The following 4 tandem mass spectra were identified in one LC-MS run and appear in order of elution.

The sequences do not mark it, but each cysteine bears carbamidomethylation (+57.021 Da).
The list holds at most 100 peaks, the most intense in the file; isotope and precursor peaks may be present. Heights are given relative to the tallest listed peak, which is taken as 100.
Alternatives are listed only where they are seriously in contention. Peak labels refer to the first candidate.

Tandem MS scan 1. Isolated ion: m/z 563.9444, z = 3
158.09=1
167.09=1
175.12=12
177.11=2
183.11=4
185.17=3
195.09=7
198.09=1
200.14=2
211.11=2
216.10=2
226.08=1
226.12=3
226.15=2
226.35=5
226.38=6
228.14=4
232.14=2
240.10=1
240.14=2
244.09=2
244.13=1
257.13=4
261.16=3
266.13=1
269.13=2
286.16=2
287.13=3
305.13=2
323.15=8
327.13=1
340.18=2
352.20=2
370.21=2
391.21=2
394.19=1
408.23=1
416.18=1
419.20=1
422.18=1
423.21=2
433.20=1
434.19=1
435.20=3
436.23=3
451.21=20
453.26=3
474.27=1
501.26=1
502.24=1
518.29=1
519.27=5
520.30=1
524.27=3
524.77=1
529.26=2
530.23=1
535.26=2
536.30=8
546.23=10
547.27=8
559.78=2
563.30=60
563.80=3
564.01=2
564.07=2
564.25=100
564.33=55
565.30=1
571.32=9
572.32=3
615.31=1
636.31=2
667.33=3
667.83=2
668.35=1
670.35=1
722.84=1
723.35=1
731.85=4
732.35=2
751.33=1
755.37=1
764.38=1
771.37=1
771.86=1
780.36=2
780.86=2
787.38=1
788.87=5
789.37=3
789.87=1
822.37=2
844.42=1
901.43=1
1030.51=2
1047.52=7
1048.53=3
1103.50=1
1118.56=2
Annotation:
mz,ion
200.14,a2
211.11,b2-NH3
228.14,b2
244.13,y2-NH3
261.16,y2
269.13,int. SQA-H2O
287.13,int. SQA
408.23,y3
416.18,int. ESQA
524.27,y9²⁺
524.77,y9²⁺+i
559.78,y10²⁺
615.31,y11-NH3²⁺
636.31,y5
667.33,y12²⁺
667.83,y12²⁺+i
722.84,y13-H2O²⁺
723.35,y13-H2O²⁺+i
731.85,y13²⁺
732.35,y13²⁺+i
751.33,y6
780.36,y14-NH3²⁺
780.86,y14-NH3²⁺+i
788.87,y14²⁺
789.37,y14²⁺+i
822.37,y7
1030.51,y9-NH3
1047.52,y9
1048.53,y9+i
1118.56,y10
Proposed peptide: LNESQAPKADNNFNK
Certainty: almost certain, 99%
Backbone bonds with an ion: 10 of 14
Organism: Staphylococcus aureus

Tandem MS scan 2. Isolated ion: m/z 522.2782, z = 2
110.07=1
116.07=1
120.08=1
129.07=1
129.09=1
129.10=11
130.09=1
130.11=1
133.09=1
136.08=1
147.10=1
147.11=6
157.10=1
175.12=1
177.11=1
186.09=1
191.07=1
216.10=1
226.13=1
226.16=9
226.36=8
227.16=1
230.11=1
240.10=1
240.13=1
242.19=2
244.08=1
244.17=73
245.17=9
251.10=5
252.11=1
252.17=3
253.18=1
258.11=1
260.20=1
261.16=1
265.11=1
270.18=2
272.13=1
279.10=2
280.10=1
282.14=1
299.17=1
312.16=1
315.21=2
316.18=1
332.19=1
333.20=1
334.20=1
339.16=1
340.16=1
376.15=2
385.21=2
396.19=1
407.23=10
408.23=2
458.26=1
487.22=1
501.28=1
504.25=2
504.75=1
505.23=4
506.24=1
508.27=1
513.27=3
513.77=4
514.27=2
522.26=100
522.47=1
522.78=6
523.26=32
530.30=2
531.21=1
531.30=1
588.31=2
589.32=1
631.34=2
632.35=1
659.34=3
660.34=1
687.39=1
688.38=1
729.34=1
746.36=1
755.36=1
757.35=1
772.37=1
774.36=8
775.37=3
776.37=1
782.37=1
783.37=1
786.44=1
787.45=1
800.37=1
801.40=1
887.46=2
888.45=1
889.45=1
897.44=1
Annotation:
mz,ion
175.12,y1
230.11,a2
240.10,b2-H2O
258.11,b2
312.16,y3-NH3
339.16,b3-H2O
340.16,b3-NH3
385.21,y8-NH3²⁺
501.28,y5
513.27,precursor-H2O²⁺
513.77,precursor-NH3²⁺
514.27,precursor-NH3²⁺+i
588.31,y6
589.32,y6+i
687.39,y7
755.36,b8-NH3
772.37,b8
786.44,y8
787.45,y8+i
Proposed peptide: QEVVSTAGPR
Certainty: highly likely, 85%
Backbone bonds with an ion: 6 of 9
Organism: Homo sapiens

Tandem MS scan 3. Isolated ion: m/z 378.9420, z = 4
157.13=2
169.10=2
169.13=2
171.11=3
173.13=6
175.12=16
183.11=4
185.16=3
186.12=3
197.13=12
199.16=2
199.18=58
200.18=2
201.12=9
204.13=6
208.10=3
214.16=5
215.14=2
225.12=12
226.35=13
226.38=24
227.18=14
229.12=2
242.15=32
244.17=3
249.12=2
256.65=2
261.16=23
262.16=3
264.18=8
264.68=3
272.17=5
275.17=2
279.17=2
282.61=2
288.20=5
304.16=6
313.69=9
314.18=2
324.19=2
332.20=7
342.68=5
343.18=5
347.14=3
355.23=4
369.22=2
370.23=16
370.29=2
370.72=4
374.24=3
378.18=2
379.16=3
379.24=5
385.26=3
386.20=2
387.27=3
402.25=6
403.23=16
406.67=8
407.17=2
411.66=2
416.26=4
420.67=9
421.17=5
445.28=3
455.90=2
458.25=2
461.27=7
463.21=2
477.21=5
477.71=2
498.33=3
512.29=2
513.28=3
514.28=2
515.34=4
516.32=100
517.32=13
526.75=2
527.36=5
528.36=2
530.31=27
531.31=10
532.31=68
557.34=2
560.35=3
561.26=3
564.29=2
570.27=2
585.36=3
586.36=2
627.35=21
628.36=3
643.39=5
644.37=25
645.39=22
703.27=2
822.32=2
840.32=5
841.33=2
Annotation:
mz,ion
186.12,y2-H2O
204.13,y2
249.12,b2
261.16,y3
262.16,y3+i
374.24,y4
411.66,b7-H2O²⁺
420.67,b7²⁺
421.17,b7²⁺+i
455.90,y13³⁺
461.27,y5
477.21,b8²⁺
477.71,b8²⁺+i
526.75,b9²⁺
560.35,y6
561.26,b10-H2O²⁺
564.29,y11²⁺
570.27,b10²⁺
703.27,b6
822.32,b7-H2O
840.32,b7
Proposed peptide: FTHDDSHLVSLGGK
Certainty: highly likely, 90%
Backbone bonds with an ion: 10 of 13
Organism: Homo sapiens

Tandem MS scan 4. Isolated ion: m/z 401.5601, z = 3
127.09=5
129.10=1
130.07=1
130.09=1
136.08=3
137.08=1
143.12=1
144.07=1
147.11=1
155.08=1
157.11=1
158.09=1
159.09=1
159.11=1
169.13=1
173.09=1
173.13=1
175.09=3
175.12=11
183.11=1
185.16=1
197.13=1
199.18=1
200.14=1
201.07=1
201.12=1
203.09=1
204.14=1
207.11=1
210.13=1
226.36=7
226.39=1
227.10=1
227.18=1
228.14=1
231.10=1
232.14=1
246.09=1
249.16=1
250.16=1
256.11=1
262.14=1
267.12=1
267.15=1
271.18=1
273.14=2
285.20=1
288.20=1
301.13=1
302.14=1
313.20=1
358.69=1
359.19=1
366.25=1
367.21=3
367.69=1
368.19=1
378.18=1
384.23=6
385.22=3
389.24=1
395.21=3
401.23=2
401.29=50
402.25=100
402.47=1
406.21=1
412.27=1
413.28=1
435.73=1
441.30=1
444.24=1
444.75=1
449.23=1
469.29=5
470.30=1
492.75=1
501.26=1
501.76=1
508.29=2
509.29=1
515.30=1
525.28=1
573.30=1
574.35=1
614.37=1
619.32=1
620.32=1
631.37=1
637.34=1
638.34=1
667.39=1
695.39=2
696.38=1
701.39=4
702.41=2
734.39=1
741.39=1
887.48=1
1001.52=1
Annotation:
mz,ion
136.08,imm Y
137.08,imm Y+i
157.11,y1-H2O
158.09,y1-NH3
175.12,y1
232.14,y2
285.20,a3
313.20,b3
358.69,y6-H2O²⁺
367.69,y6²⁺
378.18,y3-NH3
395.21,y3
412.27,b4
441.30,a5
469.29,b5
470.30,b5+i
508.29,y4
509.29,y4+i
619.32,y5-H2O
620.32,y5-H2O+i
637.34,y5
638.34,y5+i
667.39,a7
695.39,b7
734.39,y6
Proposed peptide: RGVVGPELYGR
Certainty: almost certain, 99%
Backbone bonds with an ion: 8 of 10
Organism: Homo sapiens

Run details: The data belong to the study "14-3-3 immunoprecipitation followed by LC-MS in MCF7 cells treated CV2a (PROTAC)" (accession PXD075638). The material is from Homo sapiens. The study tests whether a molecular glue-based PROTAC (CV2a), linking a 14-3-3/ERα stabilizer to a VHL ligand, stabilizes the 14-3-3/ERα complex in cells. MCF7 cells were treated with vehicle (DMSO) or 10 µM CV2a for 6 or 24 h, and endogenous 14-3-3 was immunoprecipitated and its interactors were profiled by label-free LC-MS/MS. Pan-14-3-3 antibody immunoprecipitation from 1 mg lysate on protein A/G magnetic beads, on-bead trypsin digestion, C18 desalting; nanoLC C18 50 cm, 68 min gradient, Orbitrap Exploris 480, DDA HCD positive mode. Recorded for this sample: strain: MCF7; material: cells; extract: pan-14-3-3 immunoprecipitation. Proteins were proteolysed with trypsin. Acquisition: HCD on Orbitrap Exploris 480.